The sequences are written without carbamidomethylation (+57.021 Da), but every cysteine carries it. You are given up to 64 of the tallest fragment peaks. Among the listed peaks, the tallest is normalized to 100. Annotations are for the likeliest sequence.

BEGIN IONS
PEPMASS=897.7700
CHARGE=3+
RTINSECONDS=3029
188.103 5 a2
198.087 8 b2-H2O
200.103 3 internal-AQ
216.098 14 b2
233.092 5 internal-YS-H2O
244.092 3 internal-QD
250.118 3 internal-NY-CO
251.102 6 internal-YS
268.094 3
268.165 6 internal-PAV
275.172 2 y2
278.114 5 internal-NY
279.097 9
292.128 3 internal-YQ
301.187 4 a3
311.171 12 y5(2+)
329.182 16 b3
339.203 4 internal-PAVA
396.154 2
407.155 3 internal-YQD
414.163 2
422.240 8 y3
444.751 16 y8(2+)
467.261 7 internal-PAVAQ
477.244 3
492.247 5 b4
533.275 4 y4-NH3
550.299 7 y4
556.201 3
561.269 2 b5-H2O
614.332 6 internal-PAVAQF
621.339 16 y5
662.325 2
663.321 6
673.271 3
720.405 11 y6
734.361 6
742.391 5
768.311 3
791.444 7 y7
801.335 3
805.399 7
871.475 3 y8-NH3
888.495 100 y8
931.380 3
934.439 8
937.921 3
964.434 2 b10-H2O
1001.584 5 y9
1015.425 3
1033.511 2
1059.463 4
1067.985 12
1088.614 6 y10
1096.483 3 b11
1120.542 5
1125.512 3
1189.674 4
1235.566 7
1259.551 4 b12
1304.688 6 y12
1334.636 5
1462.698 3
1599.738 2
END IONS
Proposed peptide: NTIYSTSGSANYQDTSIPAVAQFQK
Confidence in the match: near certain
Mods: none
Elemental formula: C117H179N31O42
Share of listed intensity explained: 72%
From protein: Leu/Ile/Val/Thr-binding protein putative signal peptide (FRAAL1482, Q0RQN5)
Precursor neutral mass: 2690.288 Da
Residues whose order the peaks leave open: N1-T2, S5-N11, D14-T15, Q24-K25
Probably co-isolated: YDYNPYGSMHQVDSVEAAWNTSR (3+), giving b2 at 279.097, y4 at 477.244, b4 at 556.201, y5 at 663.321, y6 at 734.361, y7 at 805.399, y8 at 934.439, y9 at 1033.511, y10 at 1120.542, y11 at 1235.566, y12 at 1334.636, y13 at 1462.698

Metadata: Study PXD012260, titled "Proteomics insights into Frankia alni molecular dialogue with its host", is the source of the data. Organism(s): Frankia alni ACN14a. The sample: strain: ACN14a. The digestion used trypsin. Spectra were acquired on Q Exactive.